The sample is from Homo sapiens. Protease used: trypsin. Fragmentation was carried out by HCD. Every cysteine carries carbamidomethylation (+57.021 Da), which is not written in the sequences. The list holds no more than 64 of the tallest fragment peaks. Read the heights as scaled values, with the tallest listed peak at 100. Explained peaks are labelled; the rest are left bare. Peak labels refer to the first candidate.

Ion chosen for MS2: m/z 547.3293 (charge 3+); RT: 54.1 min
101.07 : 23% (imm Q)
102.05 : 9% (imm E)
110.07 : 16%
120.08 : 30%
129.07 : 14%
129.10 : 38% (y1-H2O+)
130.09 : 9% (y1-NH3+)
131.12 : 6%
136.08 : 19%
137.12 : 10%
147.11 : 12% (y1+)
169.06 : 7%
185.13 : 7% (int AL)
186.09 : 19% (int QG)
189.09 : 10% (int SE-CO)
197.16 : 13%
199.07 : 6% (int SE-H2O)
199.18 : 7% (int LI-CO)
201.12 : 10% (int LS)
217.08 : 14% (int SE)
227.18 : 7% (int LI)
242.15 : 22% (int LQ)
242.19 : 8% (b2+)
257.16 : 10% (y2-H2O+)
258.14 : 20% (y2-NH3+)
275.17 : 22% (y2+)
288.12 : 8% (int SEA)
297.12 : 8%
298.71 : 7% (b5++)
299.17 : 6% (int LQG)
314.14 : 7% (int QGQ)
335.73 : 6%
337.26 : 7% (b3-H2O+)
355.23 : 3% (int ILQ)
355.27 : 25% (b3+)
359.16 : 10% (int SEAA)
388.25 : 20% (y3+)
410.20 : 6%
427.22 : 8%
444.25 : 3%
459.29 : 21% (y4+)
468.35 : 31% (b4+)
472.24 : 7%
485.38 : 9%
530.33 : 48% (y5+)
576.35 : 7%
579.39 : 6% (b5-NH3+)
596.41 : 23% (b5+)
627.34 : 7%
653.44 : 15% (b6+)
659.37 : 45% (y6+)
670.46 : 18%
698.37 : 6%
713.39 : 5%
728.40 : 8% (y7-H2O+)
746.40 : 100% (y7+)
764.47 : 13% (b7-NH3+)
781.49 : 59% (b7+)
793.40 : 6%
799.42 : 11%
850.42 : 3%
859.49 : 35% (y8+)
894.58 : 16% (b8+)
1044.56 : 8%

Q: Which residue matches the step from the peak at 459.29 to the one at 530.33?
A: The spacing of 71.04 matches alanine (A), whose residue mass is 71.04.

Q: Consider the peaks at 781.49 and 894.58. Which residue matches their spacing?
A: The difference is 113.09, which corresponds to leucine or isoleucine (L/I), residue mass 113.08.

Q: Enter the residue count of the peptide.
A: Its length is 15 residues.

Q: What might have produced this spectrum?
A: KLILQGQLSEAALQK
Reliability: high
Runners-up: n/a

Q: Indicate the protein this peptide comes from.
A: Ganglioside-induced differentiation-associated protein 2 (GDAP2, Q9NXN4), residues 299 to 313.

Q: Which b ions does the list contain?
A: b2, b3, b4, b5, b6, b7 and b8.

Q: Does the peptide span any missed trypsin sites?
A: missed=1; after K1.

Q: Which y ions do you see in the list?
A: y1, y2, y3, y4, y5, y6, y7 and y8.